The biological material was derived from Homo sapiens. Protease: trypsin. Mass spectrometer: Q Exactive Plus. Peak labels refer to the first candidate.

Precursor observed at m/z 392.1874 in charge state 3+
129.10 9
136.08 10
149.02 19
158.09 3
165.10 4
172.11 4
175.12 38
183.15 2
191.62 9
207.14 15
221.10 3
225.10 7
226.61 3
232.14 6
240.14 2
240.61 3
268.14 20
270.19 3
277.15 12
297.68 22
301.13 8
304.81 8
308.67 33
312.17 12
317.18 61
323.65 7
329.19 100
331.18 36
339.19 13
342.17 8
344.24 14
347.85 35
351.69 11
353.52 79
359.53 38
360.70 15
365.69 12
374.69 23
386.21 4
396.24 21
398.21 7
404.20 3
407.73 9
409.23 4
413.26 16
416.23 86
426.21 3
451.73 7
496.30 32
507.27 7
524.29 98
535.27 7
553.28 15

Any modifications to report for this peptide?
Yes. Modification list: phosphorylation on S4.

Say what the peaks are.
175.12 y1 +R
232.14 y2 +G
329.19 y3 +P
165.10 y3(2+)
416.23 y4 +S
553.28 y5 +H
277.15 y5(2+)
270.19 b2 +RL
158.09 y1-NH3
312.17 y3-NH3
398.21 y4-H2O
535.27 y5-H2O
268.14 y5-H2O(2+)
404.20 y8-H3PO4(2+)
396.24 b4-H3PO4
524.29 b5-H3PO4
331.18 b6-H3PO4(2+)
374.69 b7-H3PO4(2+)
451.73 b9-H3PO4(2+)
359.53 p-H3PO4(3+)
225.10 internal HS

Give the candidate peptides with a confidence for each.
RLGS[Phospho]QHSPGR [99%]